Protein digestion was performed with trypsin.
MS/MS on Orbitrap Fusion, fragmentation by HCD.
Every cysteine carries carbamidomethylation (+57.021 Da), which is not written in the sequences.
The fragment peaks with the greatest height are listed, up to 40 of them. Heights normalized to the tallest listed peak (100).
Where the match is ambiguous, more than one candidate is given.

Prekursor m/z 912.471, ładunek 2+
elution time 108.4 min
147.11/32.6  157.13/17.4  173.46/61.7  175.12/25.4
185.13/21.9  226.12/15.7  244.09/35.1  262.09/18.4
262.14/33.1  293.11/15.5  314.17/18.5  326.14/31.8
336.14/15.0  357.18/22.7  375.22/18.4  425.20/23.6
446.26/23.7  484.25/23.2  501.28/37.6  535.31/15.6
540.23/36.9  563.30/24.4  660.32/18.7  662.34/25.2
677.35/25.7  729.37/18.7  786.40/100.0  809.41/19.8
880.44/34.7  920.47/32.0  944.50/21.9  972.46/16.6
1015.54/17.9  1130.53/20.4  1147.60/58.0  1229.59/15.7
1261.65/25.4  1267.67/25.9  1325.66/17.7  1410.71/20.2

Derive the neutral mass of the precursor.
Result 1822.927 Da; calc: (m/z − 1.00728) × 2.

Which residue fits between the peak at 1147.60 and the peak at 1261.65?
A difference of 114.05 is observed; it matches asparagine (N), residue mass 114.04.

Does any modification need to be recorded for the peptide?
None to report.

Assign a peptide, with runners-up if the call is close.
KMGFVNPAVAFSEALDK
Certainty: 0.99

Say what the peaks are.
147.11 = y1, 262.14 = y2, 375.22 = y3, 446.26 = y4, 662.34 = y6, 809.41 = y7, 880.44 = y8, 1147.60 = y11, 1261.65 = y12, 563.30 = b5, 677.35 = b6, 944.50 = b9, 1015.54 = b10, 660.32 = b6-NH3, 535.31 = a5, 314.17 = int. EAL, 336.14 = int. MGF

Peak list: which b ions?
b5, b6, b9 and b10.

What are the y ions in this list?
y1, y2, y3, y4, y6, y7, y8, y11 and y12.

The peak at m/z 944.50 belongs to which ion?
m/z 944.50 is identified as b9, representing the first 9 residues (KMGFVNPAV), charge 1+.

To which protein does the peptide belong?
Lysine 5,6-aminomutase beta subunit (FN1862, Q8RHX8), residues 58 to 74.